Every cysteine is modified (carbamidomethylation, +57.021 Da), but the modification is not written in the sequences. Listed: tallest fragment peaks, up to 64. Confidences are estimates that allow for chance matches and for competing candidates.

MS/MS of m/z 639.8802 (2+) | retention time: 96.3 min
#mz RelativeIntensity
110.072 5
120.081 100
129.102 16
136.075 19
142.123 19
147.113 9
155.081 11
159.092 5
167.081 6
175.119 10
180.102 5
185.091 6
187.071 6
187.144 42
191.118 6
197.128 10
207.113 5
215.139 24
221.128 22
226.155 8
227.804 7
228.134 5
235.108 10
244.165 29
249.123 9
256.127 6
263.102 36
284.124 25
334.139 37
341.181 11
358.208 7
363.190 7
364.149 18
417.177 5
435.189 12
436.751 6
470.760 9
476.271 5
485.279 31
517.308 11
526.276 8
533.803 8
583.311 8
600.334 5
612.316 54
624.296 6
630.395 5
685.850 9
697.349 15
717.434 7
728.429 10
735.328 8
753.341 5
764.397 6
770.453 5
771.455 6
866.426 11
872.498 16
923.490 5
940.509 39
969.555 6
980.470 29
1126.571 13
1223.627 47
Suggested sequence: VLPPPAGYVPIR
P(correct): 90%
Bonds covered: 4 of 11
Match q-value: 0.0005
What each peak is: 136.08 (immonium Y) | 175.12 (y1) | 436.75 (y8^2) | 485.28 (y9^2) | 533.80 (y10^2) | 872.50 (y8) | 969.56 (y9)
Likely interfering peptide: ITFDAFPGEPDKELNPK (3+, m/z 639.99): 147.11 (y1) | 215.14 (b2) | 244.17 (y2) | 358.21 (y3) | 600.33 (y5) | 728.43 (y6) | 940.51 (y8) | 1126.57 (y10) | 1223.63 (y11)

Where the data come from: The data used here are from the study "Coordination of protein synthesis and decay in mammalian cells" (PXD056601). The sample comes from Mus musculus. The digestion used trypsin. Instrument: Orbitrap Exploris 480, HCD.